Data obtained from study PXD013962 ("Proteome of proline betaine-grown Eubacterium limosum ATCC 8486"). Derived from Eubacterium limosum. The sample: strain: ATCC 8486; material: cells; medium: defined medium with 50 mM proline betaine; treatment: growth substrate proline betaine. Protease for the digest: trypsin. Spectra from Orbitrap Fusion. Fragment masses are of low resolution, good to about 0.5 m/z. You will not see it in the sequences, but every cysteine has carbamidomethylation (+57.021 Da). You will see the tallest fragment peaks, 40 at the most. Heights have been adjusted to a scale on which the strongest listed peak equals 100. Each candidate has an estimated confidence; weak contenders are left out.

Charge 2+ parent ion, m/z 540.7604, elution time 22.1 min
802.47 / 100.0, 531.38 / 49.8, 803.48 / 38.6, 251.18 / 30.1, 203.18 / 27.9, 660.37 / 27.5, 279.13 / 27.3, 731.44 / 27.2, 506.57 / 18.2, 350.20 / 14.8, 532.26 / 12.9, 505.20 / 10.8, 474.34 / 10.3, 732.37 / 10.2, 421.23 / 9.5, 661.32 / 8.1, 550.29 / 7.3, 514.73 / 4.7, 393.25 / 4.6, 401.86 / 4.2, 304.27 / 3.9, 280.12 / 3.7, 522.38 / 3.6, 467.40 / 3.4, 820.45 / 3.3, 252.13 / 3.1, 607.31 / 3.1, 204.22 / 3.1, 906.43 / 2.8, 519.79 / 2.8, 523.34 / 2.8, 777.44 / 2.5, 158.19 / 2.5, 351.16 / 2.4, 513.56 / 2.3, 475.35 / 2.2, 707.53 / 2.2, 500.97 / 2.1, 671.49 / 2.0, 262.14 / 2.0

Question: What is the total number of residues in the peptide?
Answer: 10 residues.

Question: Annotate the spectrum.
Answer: y2 +ER (304.27), y4 +GI (474.34), y5 +G (531.38), y6 +E (660.37), y7 +A (731.44), y8 +A (802.47), y8²⁺ (401.86), y9²⁺ +M (467.40), b2 +FM (279.13), b3 +A (350.20), b4 +A (421.23), b5 +E (550.29), b6 +G (607.31), b8 +GI (777.44), b9 +E (906.43), y1-NH3 (158.19), b2-NH3 (262.14), a2 (251.18), a4 (393.25), a5 (522.38), b3 isotope (351.16), y4 isotope (475.35), y6 isotope (661.32), y7 isotope (732.37), y8 isotope (803.48)

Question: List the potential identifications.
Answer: FMAAEGGIER [99%]

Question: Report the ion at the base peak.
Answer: The annotation at m/z 802.47 is y8, which stands for the last 8 residues (AAEGGIER), charge 1+.

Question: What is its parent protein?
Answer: CO-methylating acetyl-CoA synthase (acsB, A0AAC9W319), residues 643 to 652; number of other genes with the same peptide: 1.